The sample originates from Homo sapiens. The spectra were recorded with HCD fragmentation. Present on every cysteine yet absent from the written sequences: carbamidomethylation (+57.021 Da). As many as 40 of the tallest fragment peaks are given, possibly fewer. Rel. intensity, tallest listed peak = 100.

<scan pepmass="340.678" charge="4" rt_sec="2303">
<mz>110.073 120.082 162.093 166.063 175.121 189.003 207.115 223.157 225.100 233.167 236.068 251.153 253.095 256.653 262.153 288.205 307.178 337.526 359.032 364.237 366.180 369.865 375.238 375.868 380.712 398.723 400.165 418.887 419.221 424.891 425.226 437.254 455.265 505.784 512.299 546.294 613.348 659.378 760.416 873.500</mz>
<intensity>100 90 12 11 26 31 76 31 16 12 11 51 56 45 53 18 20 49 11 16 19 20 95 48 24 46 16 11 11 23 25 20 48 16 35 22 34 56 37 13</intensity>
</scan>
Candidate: SFDHIFTHISR
Estimated confidence: 99%
PTMs: none; Chemical formula: C62H90N18O17; Taxon: Homo sapiens; Observed mass: 1358.683 Da; Order not fixed by the main ion series: none
Labelled peaks: [(110.073, "imm. H"), (120.082, "imm. F"), (175.121, "y1"), (207.115, "a2"), (223.157, "int(HI-28)"), (225.100, "int(DH-28)"), (251.153, "int(HI)"), (253.095, "int(DH)"), (256.653, "y4^2"), (262.153, "y2"), (307.178, "y5^2"), (337.526, "y8^3"), (366.180, "int(DHI)"), (375.238, "y3"), (375.868, "y9^3"), (380.712, "y6^2"), (400.165, "int(FDH)"), (424.891, "y10^3"), (425.226, "y10^3 M+1"), (437.254, "y7^2"), (505.784, "y8^2"), (512.299, "y4"), (613.348, "y5"), (760.416, "y6"), (873.500, "y7")]